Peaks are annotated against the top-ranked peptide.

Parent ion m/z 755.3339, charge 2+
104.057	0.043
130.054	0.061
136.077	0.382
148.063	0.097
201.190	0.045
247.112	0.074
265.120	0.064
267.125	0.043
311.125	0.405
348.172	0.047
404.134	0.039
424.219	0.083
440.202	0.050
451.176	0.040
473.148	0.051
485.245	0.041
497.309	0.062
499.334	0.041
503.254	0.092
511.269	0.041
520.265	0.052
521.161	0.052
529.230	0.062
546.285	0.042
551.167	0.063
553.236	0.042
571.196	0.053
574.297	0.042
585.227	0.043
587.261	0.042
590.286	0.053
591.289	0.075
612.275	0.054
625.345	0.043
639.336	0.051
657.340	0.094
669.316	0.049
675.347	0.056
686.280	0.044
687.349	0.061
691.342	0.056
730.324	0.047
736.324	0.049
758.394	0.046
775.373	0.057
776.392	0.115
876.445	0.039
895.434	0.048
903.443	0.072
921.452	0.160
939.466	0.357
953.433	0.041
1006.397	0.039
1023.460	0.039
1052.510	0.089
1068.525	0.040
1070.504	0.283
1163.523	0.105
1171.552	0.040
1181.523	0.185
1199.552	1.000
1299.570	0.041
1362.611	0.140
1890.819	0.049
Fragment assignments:
148.063 → y1
311.125 → y2
571.196 → y4
503.254 → b4
574.297 → b5
675.347 → b6
776.392 → b7
939.466 → b8
1070.504 → b9
1199.552 → b10
1362.611 → b11
130.054 → y1-H2O
485.245 → b4-H2O
657.340 → b6-H2O
758.394 → b7-H2O
921.452 → b8-H2O
1052.510 → b9-H2O
1181.523 → b10-H2O
591.289 → b10-H2O++
1171.552 → a10
247.112 → internal-TY-H2O
265.120 → internal-TY
136.077 → Y immonium
Peptide: KSWTATTYMEYE
Probability: 99%
PTMs: none; Formula: C68H96N14O23S; Theoretical neutral mass: 1508.6493 Da; Precursor error: +2.6 ppm; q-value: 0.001; Protein: Dipeptidyl peptidase 1 (CTSC, P53634); Position in protein: 183-194; Taxon: Homo sapiens; Precursor neutral mass: 1508.653 Da

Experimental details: organism=Homo sapiens. The peptides went into the measurement without being digested by a protease. The instrument was TripleTOF 5600.